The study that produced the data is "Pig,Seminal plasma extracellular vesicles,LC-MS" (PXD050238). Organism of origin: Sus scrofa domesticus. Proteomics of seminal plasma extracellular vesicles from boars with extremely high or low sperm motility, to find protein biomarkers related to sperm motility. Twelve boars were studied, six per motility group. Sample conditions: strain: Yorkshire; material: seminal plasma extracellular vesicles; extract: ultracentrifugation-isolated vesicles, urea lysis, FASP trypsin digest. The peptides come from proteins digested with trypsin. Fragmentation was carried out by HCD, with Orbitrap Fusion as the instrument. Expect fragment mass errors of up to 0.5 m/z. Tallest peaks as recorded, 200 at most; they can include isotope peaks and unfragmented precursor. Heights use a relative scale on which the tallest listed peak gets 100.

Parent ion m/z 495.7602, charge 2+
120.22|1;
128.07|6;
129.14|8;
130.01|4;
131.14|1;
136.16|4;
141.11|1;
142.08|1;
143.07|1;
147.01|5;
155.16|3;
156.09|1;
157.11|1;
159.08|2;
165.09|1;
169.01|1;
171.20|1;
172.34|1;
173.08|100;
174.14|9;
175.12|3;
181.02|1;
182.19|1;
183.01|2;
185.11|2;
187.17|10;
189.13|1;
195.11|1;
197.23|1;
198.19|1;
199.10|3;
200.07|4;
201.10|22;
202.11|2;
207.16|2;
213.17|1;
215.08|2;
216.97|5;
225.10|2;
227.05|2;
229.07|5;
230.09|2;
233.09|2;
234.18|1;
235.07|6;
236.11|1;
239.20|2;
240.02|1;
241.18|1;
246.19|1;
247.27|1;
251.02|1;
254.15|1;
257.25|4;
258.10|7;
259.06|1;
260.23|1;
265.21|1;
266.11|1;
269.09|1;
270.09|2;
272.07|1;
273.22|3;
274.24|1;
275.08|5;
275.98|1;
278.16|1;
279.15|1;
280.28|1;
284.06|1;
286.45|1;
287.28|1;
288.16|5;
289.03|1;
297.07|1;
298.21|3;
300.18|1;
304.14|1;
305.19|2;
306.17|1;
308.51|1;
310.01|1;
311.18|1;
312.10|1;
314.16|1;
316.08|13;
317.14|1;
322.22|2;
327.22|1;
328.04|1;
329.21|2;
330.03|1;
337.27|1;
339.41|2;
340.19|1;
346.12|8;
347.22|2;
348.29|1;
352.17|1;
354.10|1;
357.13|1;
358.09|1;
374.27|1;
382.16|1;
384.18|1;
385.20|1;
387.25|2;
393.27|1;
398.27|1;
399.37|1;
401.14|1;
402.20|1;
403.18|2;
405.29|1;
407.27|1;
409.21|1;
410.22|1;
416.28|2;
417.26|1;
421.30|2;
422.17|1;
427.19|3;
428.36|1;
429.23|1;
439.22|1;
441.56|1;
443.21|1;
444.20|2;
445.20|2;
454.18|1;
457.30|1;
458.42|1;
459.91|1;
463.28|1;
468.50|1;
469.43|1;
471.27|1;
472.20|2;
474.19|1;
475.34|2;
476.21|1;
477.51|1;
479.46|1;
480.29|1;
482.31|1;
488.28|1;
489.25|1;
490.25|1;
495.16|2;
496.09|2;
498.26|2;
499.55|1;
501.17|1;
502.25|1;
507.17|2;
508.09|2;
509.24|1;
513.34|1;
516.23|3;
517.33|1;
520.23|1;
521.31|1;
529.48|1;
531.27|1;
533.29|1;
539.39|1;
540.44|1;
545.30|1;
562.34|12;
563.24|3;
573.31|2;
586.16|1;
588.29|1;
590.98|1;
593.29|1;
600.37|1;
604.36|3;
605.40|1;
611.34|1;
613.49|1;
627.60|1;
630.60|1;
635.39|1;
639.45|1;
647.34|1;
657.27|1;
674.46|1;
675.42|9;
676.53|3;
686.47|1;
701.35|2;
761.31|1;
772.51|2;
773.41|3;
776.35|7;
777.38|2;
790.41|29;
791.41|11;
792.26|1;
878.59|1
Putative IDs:
* SIDISEAQK, 0.99
Mods: none
Monoisotopic mass: 989.5029 Da
Matched intensity: 49%
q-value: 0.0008
Neutral mass: 989.506 Da
Stretches of unproven order: S1-I2
Assigned peaks:
- y1, 147.01
- y2, 275.08
- y3, 346.12
- y5, 562.34
- y6, 675.42
- y7, 790.41
- b2, 201.10
- b3, 316.08
- b5, 516.23
- y1-H2O, 129.14
- y2-NH3, 258.10
- y7-NH3, 773.41
- b2-H2O, 183.01
- b3-H2O, 298.21
- a2, 173.08
- a3, 288.16
- b5 iso1, 517.33
- y5 iso1, 563.24
- y6 iso1, 676.53
- y7 iso1, 791.41